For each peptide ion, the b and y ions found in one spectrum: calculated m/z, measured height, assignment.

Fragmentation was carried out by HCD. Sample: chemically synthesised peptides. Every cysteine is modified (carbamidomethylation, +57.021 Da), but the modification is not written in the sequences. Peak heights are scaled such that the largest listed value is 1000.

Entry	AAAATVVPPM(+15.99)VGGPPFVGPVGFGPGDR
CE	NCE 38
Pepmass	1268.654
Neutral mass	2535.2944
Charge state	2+
143.0815 [299](b2) 175.1190 [737](y1) 214.1186 [724](b3) 285.1557 [199](b4) 386.2034 [413](b5)
444.2201 [285](y4) 485.2718 [333](b6) 501.2416 [475](y5) 648.3100 [142](y6) 699.8619 [488](y14^2+)
901.4526 [229](y9) 958.4741 [955](y10) 976.9880 [303](y20^2+) 1057.5425 [182](y11) 1301.6637 [434](y13)
1398.7164 [635](y14) 1455.7379 [279](y15) 1512.7594 [606](y16) 1611.8278 [276](y17) 1888.9990 [1000](b21)
//

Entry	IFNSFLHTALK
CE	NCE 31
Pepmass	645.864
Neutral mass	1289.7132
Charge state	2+
147.1128 [232](y1) 260.1969 [114](y2) 261.1598 [488](b2) 331.2340 [96](y3) 375.2027 [123](b3)
415.2502 [17](y7^2+) 432.2816 [226](y4) 458.7662 [77](y8^2+) 462.2347 [81](b4) 480.7505 [7](b8^2+)
515.7877 [260](y9^2+) 569.3406 [369](y5) 589.3218 [449](y10^2+) 609.3031 [36](b5) 682.4246 [334](y6)
722.3872 [15](b6) 829.4930 [270](y7) 859.4461 [36](b7) 916.5251 [453](y8) 960.4938 [34](b8)
1030.5680 [1000](y9) 1144.6150 [48](b10) 1177.6365 [235](y10)
//

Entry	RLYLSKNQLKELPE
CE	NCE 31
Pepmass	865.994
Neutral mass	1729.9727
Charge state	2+
148.0604 [11](y1) 245.1132 [508](y2) 270.1924 [18](b2) 358.1973 [84](y3) 433.2558 [30](b3)
438.2585 [5](b7^2+) 502.2878 [23](b8^2+) 546.3398 [72](b4) 558.8298 [41](b9^2+) 615.3348 [56](y5)
622.8773 [164](b10^2+) 633.3719 [41](b5) 687.3986 [284](b11^2+) 728.4189 [8](y6) 743.9407 [1000](b12^2+)
761.4669 [32](b6) 792.4670 [63](b13^2+) 875.5098 [21](b7) 1003.5684 [33](b8) 1116.6523 [55](b9)
1244.7473 [51](b10) 1373.7899 [77](b11) 1486.8740 [77](b12)
//

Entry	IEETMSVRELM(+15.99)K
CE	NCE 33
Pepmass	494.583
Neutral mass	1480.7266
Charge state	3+
147.1128 [481](y1) 243.1339 [652](b2) 294.1482 [224](y2) 407.2323 [33](y3) 439.7419 [175](y7^2+)
505.2621 [289](y8^2+) 536.2748 [30](y4) 555.7859 [637](y9^2+) 620.3073 [1000](y10^2+) 684.8285 [985](y11^2+)
692.3760 [112](y5) 791.4444 [119](y6) 878.4764 [493](y7) 946.4662 [167](b8) 1009.5169 [331](y8)
1075.5088 [175](b9) 1110.5646 [219](y9)
//

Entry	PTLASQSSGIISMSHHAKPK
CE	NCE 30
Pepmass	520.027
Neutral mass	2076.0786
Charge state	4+
147.1128 [252](y1) 199.1077 [142](b2) 244.1656 [427](y2) 312.1918 [89](b3) 372.2605 [48](y3)
379.2062 [87](y10^3+) 383.2289 [210](b4) 402.7274 [59](y7^2+) 443.2976 [47](y4) 464.9187 [33](y13^3+)
468.2476 [156](y8^2+) 470.2609 [149](b5) 511.7636 [787](y9^2+) 568.3057 [1000](y10^2+) 580.3566 [34](y5)
598.3195 [139](b6) 624.8477 [144](y11^2+) 653.3585 [548](y12^2+) 685.3515 [58](b7) 696.8745 [336](y13^2+)
740.3904 [252](y14^2+) 804.4475 [84](y7) 829.4050 [84](b9) 935.4880 [74](y8) 942.4891 [52](b10)
1022.5200 [76](y9)
//

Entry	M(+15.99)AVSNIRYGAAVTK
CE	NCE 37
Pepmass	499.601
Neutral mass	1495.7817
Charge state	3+
147.1128 [648](y1) 219.0798 [277](b2) 248.1605 [1000](y2) 318.1482 [153](b3) 347.2289 [106](y3)
418.2660 [50](y4) 433.2481 [33](y8^2+) 489.3031 [17](y5) 489.7902 [94](y9^2+) 504.7502 [24](b9^2+)
540.2687 [21](b10^2+) 546.3246 [71](y6) 546.8116 [111](y10^2+) 590.3276 [679](y11^2+) 639.8619 [313](y12^2+)
675.3804 [194](y13^2+) 709.3879 [87](y7) 788.4083 [13](b7) 865.4890 [15](y8) 978.5731 [25](y9)
1092.6160 [23](y10) 1179.6481 [58](y11)
//

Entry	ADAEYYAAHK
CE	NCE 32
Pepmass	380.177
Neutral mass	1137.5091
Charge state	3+
147.1128 [220](y1) 187.0713 [1000](b2) 258.1085 [170](b3) 284.1717 [831](y2) 295.1583 [52](y5^2+)
355.2088 [449](y3) 376.6899 [37](y6^2+) 387.1510 [77](b4) 426.2459 [785](y4) 476.7298 [26](y8^2+)
550.2144 [28](b5) 589.3093 [681](y5) 752.3726 [612](y6) 881.4152 [127](y7)
//

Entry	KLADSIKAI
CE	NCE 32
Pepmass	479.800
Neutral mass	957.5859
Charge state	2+
132.1019 [461](y1) 203.1390 [762](y2) 242.1863 [328](b2) 313.2234 [152](b3) 331.2340 [727](y3)
378.7343 [35](b7^2+) 414.2529 [547](b8^2+) 428.2504 [290](b4) 444.3181 [68](y4) 515.2824 [379](b5)
531.3501 [163](y5) 628.3665 [1000](b6) 646.3770 [218](y6) 717.4141 [746](y7) 756.4614 [453](b7)
827.4985 [142](b8) 830.4982 [427](y8)
//

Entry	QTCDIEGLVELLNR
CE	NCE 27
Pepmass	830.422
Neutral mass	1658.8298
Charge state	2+
175.1190 [83](y1) 230.1135 [210](b2) 289.1619 [269](y2) 390.1442 [73](b3) 402.2459 [293](y3)
505.1711 [161](b4) 515.3300 [315](y4) 521.7982 [6](y9^2+) 578.3402 [10](y10^2+) 618.2552 [131](b5)
644.3726 [564](y5) 715.8690 [46](y12^2+) 743.4410 [597](y6) 747.2978 [73](b6) 766.3929 [19](y13^2+)
804.3193 [32](b7) 856.5251 [160](y7) 913.5466 [984](y8) 917.4033 [41](b8) 1016.4717 [29](b9)
1042.5891 [1000](y9) 1145.5143 [16](b10) 1155.6732 [198](y10) 1258.5984 [16](b11) 1270.7002 [184](y11)
1371.6825 [8](b12) 1430.7308 [250](y12) 1531.7784 [25](y13)
//

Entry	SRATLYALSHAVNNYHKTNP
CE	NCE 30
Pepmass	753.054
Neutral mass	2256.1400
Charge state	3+
116.0706 [252](y1) 230.1135 [152](y2) 331.1612 [133](y3) 382.2085 [133](b7^2+) 459.2562 [251](y4)
550.7960 [627](b10^2+) 586.3146 [1000](b11^2+) 635.8488 [416](b12^2+) 647.8180 [143](y11^2+) 692.8702 [247](b13^2+)
749.8917 [248](b14^2+) 763.4097 [194](b7) 831.4233 [307](b15^2+) 876.4938 [281](b8) 899.9528 [366](b16^2+)
963.5258 [483](b9) 964.0003 [289](b17^2+) 987.4643 [195](y8)
//

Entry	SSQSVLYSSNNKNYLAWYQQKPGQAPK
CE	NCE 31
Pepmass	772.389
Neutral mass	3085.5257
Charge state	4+
147.1128 [109](y1) 175.0713 [301](b2) 244.1656 [519](y2) 303.1299 [185](b3) 315.2027 [132](y3)
390.1619 [247](b4) 489.2303 [83](b5) 491.2774 [70](y9^2+) 572.8091 [212](y10^2+) 597.3355 [1000](y6)
602.3144 [36](b6) 648.3149 [27](b12^2+) 665.8488 [338](y11^2+) 701.3673 [262](y12^2+) 725.4304 [298](y7)
745.7150 [106](y19^3+) 757.9094 [179](y13^2+) 774.7257 [545](y20^3+) 829.0801 [762](y21^3+) 839.4410 [73](y14^2+)
853.4890 [257](y8) 866.7748 [937](y22^3+) 896.4625 [172](y15^2+) 899.7977 [198](y23^3+) 928.8083 [658](y24^3+)
960.5099 [147](y16^2+) 971.4945 [131](y25^3+) 981.5476 [281](y9) 1017.5314 [88](y17^2+) 1074.5529 [38](y18^2+)
1118.0688 [184](y19^2+) 1144.6110 [310](y10) 1161.5850 [295](y20^2+) 1243.1166 [184](y21^2+) 1330.6902 [119](y11)
1401.7274 [93](y12)
//

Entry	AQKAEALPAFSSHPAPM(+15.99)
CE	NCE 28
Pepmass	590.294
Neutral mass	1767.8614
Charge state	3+
110.0708 [43](imm. H) 166.0532 [98](y1) 200.1030 [99](b2) 263.1060 [1000](y2) 300.1610 [22](b6^2+)
328.1979 [27](b3) 334.1431 [47](y3) 356.7030 [44](b7^2+) 399.2350 [49](b4) 405.2294 [113](b8^2+)
431.1959 [369](y4) 440.7480 [30](b9^2+) 445.1973 [57](y8^2+) 528.2776 [77](b5) 529.2422 [616](y10^2+)
568.2548 [44](y5) 585.7842 [19](y11^2+) 599.3148 [400](b6) 601.3142 [24](b12^2+) 655.2868 [124](y6)
669.8437 [31](b13^2+) 712.3988 [794](b7) 742.3188 [366](y7) 753.8886 [183](b15^2+) 880.4887 [219](b9)
889.3873 [507](y8) 960.4244 [239](y9) 1057.4772 [294](y10)
//

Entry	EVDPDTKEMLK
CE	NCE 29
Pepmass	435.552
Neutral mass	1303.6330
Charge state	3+
147.1128 [307](y1) 229.1183 [92](b2) 260.1969 [65](y2) 375.2149 [69](y6^2+) 391.2374 [24](y3)
432.7284 [47](y7^2+) 481.2548 [1000](y8^2+) 520.2800 [103](y4) 538.7682 [257](y9^2+) 648.3749 [35](y5)
749.4226 [94](y6) 864.4495 [68](y7) 961.5023 [138](y8)
//

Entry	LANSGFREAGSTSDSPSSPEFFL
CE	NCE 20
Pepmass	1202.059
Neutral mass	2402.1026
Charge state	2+
279.1703 [48](y2) 299.1714 [16](b3) 386.2034 [20](b4) 426.2387 [73](y3) 555.2813 [14](y4)
652.3341 [1000](y5) 739.3661 [194](y6) 746.3944 [45](b7) 789.3632 [14](b16^2+) 826.3981 [16](y7)
875.4370 [64](b8) 907.4156 [9](y17^2+) 923.4509 [476](y8) 924.9216 [11](b19^2+) 946.4741 [225](b9)
980.9498 [74](y18^2+) 989.4429 [227](b20^2+) 1003.4955 [77](b10) 1009.4605 [25](y19^2+) 1010.4829 [176](y9)
1052.9766 [29](y20^2+) 1062.9771 [493](b21^2+) 1090.5276 [101](b11) 1109.9980 [69](y21^2+) 1125.5099 [38](y10)
1136.5112 [421](b22^2+) 1191.5753 [142](b12) 1212.5419 [72](y11) 1278.6073 [70](b13) 1313.5896 [54](y12)
1393.6343 [186](b14) 1400.6216 [28](y13) 1457.6431 [72](y14) 1480.6663 [330](b15) 1528.6802 [17](y15)
1657.7228 [9](y16) 1664.7511 [86](b17) 1751.7831 [350](b18) 1813.8239 [16](y17) 1977.8784 [18](b20)
//